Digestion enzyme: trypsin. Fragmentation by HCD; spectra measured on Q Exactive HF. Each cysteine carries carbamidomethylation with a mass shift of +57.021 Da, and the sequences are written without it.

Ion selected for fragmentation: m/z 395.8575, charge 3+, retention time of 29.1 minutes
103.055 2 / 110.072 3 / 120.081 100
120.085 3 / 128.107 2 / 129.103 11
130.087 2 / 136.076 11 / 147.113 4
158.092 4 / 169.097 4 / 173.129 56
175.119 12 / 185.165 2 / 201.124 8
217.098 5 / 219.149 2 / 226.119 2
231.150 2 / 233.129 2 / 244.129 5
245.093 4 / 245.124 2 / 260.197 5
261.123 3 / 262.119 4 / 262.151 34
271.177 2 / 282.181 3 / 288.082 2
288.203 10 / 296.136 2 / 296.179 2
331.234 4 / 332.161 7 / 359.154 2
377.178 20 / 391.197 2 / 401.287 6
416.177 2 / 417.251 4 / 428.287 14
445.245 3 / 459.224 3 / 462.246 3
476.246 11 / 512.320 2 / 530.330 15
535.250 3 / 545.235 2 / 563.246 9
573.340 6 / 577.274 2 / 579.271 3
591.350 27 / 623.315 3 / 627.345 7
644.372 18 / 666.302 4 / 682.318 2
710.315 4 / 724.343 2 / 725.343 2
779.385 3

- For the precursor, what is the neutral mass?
  M = (m/z − 1.00728) × 3 = 1184.551 Da.

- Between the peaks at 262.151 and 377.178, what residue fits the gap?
  Observed difference: 115.027. Matching residue: aspartate (D). Residue mass: 115.027.

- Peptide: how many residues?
  Peptide length = 10 residues.

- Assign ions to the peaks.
  y1 = 175.119; y2 = 262.151; y3 = 377.178; y4 = 476.246; y5 = 623.315; b2 = 244.129; b3 = 359.154; b4 = 416.177; b5 = 563.246; b6 = 710.315; y1-NH3 = 158.092; y2-NH3 = 245.124; y4-NH3 = 459.224; b2-H2O = 226.119; b5-H2O = 545.235; a5 = 535.250; a6 = 682.318; internal-DDG = 288.082; immonium F = 120.081

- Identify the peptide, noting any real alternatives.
  KDDGFFVDSR
Estimated confidence: confident

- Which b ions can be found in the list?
  b2, b3, b4, b5 and b6.

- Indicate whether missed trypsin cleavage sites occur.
  Missed after K1; count 1.

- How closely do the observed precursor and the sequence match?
  The deviation from the calculated m/z of 395.8560 is +3.8 ppm.